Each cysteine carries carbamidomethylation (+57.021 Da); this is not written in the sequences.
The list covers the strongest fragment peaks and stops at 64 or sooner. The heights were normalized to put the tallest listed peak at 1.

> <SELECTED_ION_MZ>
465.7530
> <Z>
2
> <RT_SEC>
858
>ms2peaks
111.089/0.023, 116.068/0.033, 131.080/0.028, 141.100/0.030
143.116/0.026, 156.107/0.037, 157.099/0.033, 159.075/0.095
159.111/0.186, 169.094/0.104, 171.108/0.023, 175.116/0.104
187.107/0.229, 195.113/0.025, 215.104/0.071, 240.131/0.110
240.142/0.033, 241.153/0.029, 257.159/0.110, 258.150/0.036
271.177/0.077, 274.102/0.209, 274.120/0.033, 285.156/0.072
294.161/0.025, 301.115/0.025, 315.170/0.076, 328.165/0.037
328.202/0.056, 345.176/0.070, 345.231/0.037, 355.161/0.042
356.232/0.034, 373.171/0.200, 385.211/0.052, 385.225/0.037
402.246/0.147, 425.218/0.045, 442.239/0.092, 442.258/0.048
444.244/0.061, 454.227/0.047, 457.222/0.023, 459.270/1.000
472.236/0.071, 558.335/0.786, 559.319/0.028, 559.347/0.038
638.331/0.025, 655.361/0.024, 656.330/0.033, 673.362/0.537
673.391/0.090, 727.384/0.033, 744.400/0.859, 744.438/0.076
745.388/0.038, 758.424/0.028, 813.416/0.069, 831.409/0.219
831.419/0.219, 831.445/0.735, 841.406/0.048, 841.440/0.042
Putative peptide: VSADVGGGLR, probability 99%
Modified residues: none | Formula: C38H67N13O14 | Calculated monoisotopic mass: 929.4930 Da | Backbone bonds with an ion: 8 of 9
Identified fragments:
ion	m/z
internal-SA-CO	131.08
internal-SA	159.08
a2	159.11
b2-H2O	169.09
y1	175.12
b2	187.11
internal-DV	215.10
b3-H2O	240.13
b3	258.15
y2-NH3	271.18
internal-SAD	274.10
internal-GGGL	285.16
y3-NH3	328.20
a4	345.18
y3	345.23
b4-H2O	355.16
b4	373.17
y4-NH3	385.23
y4	402.25
y5-NH3	442.24
a5	444.24
b5-H2O	454.23
y5	459.27
b5	472.24
y6	558.34
y7-H2O	655.36
y7-NH3	656.33
y7	673.36
y8-NH3	727.38
y8	744.40
y9-H2O	813.42
y9	831.42

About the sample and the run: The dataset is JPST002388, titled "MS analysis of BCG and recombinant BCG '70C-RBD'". Recorded for this sample: organism: Mycobacterium bovis BCG; medium: Sauton medium; extract: SDS-PAGE gel band, in-gel trypsin digest. Enzyme used for proteolysis: trypsin. Instrument used: TripleTOF 5600.